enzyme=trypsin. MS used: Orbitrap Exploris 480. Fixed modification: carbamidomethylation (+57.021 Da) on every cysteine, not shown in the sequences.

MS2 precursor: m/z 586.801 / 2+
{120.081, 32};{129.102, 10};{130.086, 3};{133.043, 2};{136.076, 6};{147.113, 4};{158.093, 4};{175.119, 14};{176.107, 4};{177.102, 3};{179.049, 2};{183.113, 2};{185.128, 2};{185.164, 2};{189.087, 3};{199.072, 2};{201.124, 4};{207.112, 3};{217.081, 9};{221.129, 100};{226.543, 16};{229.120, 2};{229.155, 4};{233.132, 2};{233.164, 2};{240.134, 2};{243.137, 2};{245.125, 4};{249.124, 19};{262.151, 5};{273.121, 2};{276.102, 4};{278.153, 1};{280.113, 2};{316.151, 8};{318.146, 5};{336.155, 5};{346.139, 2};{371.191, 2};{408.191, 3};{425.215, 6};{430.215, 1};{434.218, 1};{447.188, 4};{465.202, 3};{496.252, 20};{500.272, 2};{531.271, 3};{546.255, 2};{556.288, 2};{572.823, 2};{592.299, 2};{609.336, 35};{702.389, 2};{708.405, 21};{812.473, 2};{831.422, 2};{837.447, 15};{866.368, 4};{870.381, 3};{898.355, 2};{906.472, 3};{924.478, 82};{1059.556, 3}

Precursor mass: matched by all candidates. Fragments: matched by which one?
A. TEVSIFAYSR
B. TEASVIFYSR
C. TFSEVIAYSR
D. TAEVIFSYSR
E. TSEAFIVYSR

C, which is TFSEVIAYSR. The matched b and y ions number 4 for A, 3 for B, 11 for C, 3 for D and 4 for E.

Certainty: secure, 99%
Annotation:
imm. F	120.081
imm. Y	136.076
y_1-NH3	158.093
y_1	175.119
internal-IA	185.128
internal-SE-CO	189.087
internal-SE-H2O	199.072
internal-EV-CO	201.124
internal-SE	217.081
a_2	221.129
internal-EV	229.120
y_2-NH3	245.125
b_2	249.124
y_2	262.151
internal-SEV	316.151
b_3-H2O	318.146
b_3	336.155
y_3-NH3	408.191
y_3	425.215
b_4-H2O	447.188
b_4	465.202
y_4	496.252
b_5-H2O	546.255
y_5	609.336
y_6	708.405
y_7	837.447
y_8-H2O	906.472
y_8	924.478